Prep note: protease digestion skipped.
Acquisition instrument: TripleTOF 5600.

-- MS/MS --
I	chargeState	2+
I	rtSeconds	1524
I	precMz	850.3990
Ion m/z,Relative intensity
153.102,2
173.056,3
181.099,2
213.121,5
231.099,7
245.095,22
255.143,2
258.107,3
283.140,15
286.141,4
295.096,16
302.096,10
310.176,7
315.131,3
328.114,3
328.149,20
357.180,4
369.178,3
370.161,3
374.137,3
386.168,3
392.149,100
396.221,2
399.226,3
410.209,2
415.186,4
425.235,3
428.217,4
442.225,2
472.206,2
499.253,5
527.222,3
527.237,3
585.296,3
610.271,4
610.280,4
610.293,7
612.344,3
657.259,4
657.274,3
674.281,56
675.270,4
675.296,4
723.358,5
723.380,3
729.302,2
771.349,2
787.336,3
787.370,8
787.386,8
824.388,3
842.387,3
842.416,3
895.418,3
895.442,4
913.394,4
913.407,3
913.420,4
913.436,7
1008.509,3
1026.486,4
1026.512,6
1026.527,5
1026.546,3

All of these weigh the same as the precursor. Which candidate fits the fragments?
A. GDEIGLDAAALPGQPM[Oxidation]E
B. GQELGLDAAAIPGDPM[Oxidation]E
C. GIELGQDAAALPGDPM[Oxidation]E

Best fit: A
Matched b and y ions by option: 13 for A, 4 for B and 2 for C.

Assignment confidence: very high, 99%
Peak labels: 173.056: b2, 231.099: y2-CH4SO, 245.095: internal-PM[Oxidation], 258.107: internal-DAA, 283.140: internal-PGQ, 286.141: internal-GLD, 295.096: y2, 302.096: b3, 328.149: y3-CH4SO, 357.180: internal-GLDA, 374.137: y3-H2O, 392.149: y3, 399.226: internal-IGLD, 415.186: b4, 472.206: b5, 585.296: b6, 610.280: y6-CH4SO, 657.259: y6-NH3, 674.281: y6, 771.349: b8, 787.370: y7, 824.388: b9-H2O, 842.387: b9, 895.418: b10-H2O, 913.420: b10, 1008.509: b11-H2O, 1026.512: b11